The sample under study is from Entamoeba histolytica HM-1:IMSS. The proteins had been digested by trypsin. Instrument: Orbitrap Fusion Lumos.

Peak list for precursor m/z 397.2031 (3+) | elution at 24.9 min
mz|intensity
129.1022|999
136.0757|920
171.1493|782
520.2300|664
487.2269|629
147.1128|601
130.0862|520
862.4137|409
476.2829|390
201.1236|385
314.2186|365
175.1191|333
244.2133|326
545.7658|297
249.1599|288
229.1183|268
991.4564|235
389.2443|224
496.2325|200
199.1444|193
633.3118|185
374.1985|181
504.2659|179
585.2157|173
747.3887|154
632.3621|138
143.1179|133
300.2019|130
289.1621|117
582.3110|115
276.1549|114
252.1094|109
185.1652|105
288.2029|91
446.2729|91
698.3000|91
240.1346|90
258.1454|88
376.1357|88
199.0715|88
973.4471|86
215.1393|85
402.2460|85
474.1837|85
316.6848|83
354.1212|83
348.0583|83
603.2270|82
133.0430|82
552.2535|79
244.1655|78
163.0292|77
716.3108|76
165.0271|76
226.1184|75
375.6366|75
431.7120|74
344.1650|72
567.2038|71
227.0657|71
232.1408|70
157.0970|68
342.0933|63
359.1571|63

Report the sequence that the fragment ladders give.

A neutral mass of 1188.587 Da follows from the precursor at m/z 397.2031 with charge 3+.

y ladder from the C-terminus, baseline water + proton = 19.018:
y1 147.1128: +128.0950 = K
y2 276.1549: +129.0421 = E
y4 504.2659: +228.1110 = a gap that may be D + L/I, or E + V, or M + P (this step gives no order)
y5 632.3621: +128.0962 = K
y6 747.3887: +115.0266 = D
y7 862.4137: +115.0250 = D
y8 991.4564: +129.0427 = E
Intact peptide (MH+) less the final y ion: 198.14 = perhaps V + V

Partial sequence: [198.14]EDDK[228.1110]EK.

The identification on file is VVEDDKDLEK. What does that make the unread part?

198.14: VV, 198.137 by calculation
228.1110: DL, 228.111 by calculation
Its calculated mass is 1188.587 Da, and the precursor gives 1188.587.

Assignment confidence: 0.99
Fragment matches:
129.10,y1-H2O
130.09,y1-NH3
147.11,y1
171.15,a2
199.14,b2
258.15,y2-H2O
276.15,y2
316.68,y5^2
359.16,int. DDK
374.20,y6^2
431.71,y7^2
474.18,int. DDKD
487.23,y8-H2O^2
496.23,y8^2
504.27,y4
545.77,y9^2
632.36,y5
747.39,y6
862.41,y7
973.45,y8-H2O
991.46,y8